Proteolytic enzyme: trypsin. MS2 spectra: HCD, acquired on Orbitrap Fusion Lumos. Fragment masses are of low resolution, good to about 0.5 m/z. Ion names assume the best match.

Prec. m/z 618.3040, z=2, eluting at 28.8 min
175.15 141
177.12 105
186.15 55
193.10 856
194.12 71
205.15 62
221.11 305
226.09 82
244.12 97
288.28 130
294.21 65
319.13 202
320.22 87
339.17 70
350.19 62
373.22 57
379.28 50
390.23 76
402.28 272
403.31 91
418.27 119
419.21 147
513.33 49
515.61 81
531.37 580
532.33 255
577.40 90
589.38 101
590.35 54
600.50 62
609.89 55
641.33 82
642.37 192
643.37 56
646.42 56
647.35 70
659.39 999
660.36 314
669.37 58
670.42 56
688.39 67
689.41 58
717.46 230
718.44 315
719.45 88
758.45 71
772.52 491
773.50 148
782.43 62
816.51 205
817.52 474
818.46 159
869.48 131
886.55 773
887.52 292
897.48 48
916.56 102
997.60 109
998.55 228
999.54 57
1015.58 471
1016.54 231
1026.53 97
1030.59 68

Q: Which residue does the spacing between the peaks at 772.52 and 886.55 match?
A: Spacing 114.03 -> asparagine (N), residue mass 114.04.

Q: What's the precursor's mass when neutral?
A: (m/z − 1.00728) × 2 = 1234.593 Da.

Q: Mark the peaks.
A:
175.15  y1
288.28  y2
402.28  y3
531.37  y4
659.39  y5
772.52  y6
886.55  y7
1015.58  y8
221.11  b2
350.19  b3
577.40  b5
513.33  y4-H2O
642.37  y5-NH3
869.48  y7-NH3
997.60  y8-H2O
998.55  y8-NH3
688.39  b6-NH3
816.51  b7-H2O
193.10  a2
403.31  y3+i
532.33  y4+i
643.37  y5-NH3+i
660.36  y5+i
773.50  y6+i
887.52  y7+i
999.54  y8-NH3+i
1016.54  y8+i

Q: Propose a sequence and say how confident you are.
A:
- GYENLQENLR (confidence 99%)

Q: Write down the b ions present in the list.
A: b2, b3 and b5.

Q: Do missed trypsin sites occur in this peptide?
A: Count: 0.

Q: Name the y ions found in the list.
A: y1, y2, y3, y4, y5, y6, y7 and y8.